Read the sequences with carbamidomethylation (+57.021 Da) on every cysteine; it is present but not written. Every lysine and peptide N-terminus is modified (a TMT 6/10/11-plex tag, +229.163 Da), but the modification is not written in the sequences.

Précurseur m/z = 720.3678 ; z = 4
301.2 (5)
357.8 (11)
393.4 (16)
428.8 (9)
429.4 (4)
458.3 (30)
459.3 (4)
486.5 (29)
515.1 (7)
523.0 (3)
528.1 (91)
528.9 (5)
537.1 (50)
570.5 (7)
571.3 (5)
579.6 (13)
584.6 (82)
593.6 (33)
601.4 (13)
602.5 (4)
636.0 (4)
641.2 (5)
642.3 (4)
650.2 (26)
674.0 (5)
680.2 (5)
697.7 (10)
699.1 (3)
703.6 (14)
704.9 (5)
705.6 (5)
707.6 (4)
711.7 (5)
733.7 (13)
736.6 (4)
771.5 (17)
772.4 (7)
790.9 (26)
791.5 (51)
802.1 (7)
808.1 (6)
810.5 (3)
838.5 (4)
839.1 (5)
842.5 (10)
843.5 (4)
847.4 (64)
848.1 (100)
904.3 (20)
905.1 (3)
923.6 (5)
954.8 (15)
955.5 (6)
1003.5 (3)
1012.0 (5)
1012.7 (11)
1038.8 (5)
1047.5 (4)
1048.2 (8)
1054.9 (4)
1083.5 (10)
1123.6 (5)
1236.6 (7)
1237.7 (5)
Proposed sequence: FSHLAADTIIN(deam)GGATSHLAPTDPADR
Conf.: 90%
Mods: deamidation on N11; Formula: C122[13C]4H197N34[15N]O42; Theoretical neutral mass: 2877.4460 Da; Cleavages seen: 12 of 25; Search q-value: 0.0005; Source protein: Huntingtin-interacting protein 1-related protein (HIP1R, O75146); Protein's organism: Homo sapiens
Fragment annotation: 528.1: y16^3 or b8-H2O^2; 847.4: y17^2; 537.1: b8^2; 593.6: b9^2; 458.3: y4; 486.5: b7^2; 650.2: b10^2; 790.9: y16^2 or b14-H2O^2; 904.3: y18^2; 771.5: y7; 393.4: b5^2; 954.8: y19^2; 703.6: b19^3; 601.4: b3; 733.7: y15^2; 357.8: b4^2; 842.5: y8; 1083.5: y22^2; 428.8: b6^2; 772.4: y7 M+1; 301.2: b3^2; 1012.0: y20^2; 1047.5: y21^2; 843.5: y8 M+1; 602.5: b3 M+1; 459.3: y4 M+1; 707.6: b11^2

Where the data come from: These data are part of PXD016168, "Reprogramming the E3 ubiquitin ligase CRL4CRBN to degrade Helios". Source species: Homo sapiens. Sample details: run type: fraction series; strain: Jurkat; material: cells; health: T-cell acute lymphoblastic leukemia cell line; time: 4 hours; tmt channels: vehicle (DMSO) x3, ALV1 1 µM, ALV2 1 µM; fraction: 17. The protease used was trypsin. Setup: Orbitrap Fusion Lumos, CID. Expect fragment mass errors of up to 0.5 m/z.